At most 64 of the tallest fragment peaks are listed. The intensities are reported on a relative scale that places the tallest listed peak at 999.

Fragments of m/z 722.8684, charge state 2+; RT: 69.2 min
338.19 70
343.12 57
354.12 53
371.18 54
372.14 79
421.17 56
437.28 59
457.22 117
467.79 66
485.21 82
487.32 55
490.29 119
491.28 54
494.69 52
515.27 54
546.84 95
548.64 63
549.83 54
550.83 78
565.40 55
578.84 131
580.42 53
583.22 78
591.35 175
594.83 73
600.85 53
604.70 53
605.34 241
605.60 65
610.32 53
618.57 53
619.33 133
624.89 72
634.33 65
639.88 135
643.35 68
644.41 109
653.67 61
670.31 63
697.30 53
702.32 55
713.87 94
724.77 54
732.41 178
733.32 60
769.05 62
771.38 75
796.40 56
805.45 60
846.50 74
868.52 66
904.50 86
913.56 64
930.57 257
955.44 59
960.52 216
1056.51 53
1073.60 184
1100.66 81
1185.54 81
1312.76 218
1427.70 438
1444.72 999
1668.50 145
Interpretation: C(+57.02)PNLDLIETEIK [firm]
Modified residues: carbamidomethylation on C1; Chemical formula: C62H105N15O22S; Calculated monoisotopic mass: 1443.7279 Da; Organism: Bos taurus; Measured neutral mass: 1443.722 Da; Order not fixed by the main ion series: C1-N3, D5-L6, I11-K12
Explained peaks: y4 = 490.29, y5 = 619.33, y6 = 732.41, y8 = 960.52, y9 = 1073.60, b3 = 372.14, b4 = 485.21, b8 = 955.44, b9 = 1056.51, b10 = 1185.54, y11-NH3 2+ = 634.33, b3-H2O = 354.12, b5-NH3 = 583.22, precursor-H2O 2+ = 713.87, precursor = 1444.72

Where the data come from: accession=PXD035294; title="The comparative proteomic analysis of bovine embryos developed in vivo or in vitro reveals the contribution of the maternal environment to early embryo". This sample is of Bos taurus origin. Cleavage enzyme: trypsin. Run on timsTOF.